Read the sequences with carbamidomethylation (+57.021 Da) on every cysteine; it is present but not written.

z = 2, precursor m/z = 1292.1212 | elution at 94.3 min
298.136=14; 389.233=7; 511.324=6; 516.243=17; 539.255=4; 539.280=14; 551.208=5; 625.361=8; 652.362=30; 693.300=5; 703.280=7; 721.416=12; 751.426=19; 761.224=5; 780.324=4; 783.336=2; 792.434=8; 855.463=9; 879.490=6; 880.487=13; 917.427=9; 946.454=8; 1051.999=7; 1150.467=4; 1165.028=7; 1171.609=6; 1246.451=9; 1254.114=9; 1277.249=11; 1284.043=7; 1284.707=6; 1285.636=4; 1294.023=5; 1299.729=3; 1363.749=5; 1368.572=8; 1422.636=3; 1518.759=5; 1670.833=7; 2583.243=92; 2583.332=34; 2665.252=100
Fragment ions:
ion	m/z
y4	516.243
y10	1368.572
b3 +[Gln->pyro-Glu]-QSV	298.136
b6 +AIG	539.280
b7 +L	652.362
b8 +V	751.426
b9 +Q	879.490
prec	2583.243
First choice: [Gln->pyro-Glu]-QSVAIGLVQPAPATFYDYYEPDR (90%)
Formula: C120H171N27O37
Calculated monoisotopic mass: 2582.2329 Da
Precursor mass error: -2.0 ppm
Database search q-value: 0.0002
Precursor neutral mass: 2582.228 Da
Residues the ladder does not order: Q1-V3, A4-G6, P10-A13, T14-Y19, E20-R23

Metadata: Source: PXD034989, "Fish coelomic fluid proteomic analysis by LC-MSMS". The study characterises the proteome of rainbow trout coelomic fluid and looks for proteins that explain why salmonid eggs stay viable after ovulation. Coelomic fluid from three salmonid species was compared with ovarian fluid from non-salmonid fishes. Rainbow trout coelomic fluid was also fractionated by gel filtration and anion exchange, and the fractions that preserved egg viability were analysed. Proteins were digested with trypsin. Instrument for these spectra: timsTOF Pro.